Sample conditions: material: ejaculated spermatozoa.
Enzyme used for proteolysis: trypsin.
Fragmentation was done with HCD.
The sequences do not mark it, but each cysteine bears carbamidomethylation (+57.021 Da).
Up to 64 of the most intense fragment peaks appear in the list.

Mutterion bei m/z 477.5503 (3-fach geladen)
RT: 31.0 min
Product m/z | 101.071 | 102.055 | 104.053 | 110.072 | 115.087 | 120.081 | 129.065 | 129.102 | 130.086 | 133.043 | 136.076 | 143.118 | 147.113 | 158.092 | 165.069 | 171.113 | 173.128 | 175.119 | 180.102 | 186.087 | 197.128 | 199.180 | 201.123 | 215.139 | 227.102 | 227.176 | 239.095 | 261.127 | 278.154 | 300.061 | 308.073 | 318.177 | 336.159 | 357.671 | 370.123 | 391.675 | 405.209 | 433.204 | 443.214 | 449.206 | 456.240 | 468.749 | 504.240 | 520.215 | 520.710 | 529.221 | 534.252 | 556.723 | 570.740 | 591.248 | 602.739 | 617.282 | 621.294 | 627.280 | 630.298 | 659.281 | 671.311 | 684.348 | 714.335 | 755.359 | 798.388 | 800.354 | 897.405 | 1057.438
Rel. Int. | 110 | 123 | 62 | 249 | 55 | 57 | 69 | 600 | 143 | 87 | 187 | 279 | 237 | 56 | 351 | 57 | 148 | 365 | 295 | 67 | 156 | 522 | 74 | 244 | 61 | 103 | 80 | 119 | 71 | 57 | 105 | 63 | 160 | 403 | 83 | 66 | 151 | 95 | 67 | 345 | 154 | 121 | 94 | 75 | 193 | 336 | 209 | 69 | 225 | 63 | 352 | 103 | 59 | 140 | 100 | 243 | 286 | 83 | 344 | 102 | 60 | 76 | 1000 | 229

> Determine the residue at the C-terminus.
The residue is arginine (R).

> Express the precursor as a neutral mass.
That works out to 1429.629 Da: (m/z − 1.00728) × 3.

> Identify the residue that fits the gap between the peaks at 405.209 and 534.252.
Observed difference: 129.043. Matching residue: glutamate (E). Residue mass: 129.043.

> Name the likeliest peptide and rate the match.
ILM[+15.9949]CPEHETER
Chance of being right: 99%

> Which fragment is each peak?
a2	199.180
y1	175.119
y9++	602.739
b7++	449.206
y8++	529.221
y5	671.311
Imm-H	110.072
y10++	659.281
y8	1057.438
y9-CH4SO++	570.740
y4	534.252
y8-NH3++	520.710
y5++	336.159
y3	405.209
y10-CH4SO++	627.280
Imm-E	102.055
LM[+15.9949] internal	261.127
M[+15.9949]C internal	308.073
b2	227.176
Imm-C(cam)	133.043
y6	800.354
y8-H2O++	520.215
y6-H2O++	391.675
Imm-M	104.053
PE internal	227.102
y1-NH3	158.092
Likely interfering peptide: RPAMLDNEADGNK [z=3] - y1 147.113, y3 318.177, y4 433.204, b4 456.240, y5 504.240, b6 684.348, b7 798.388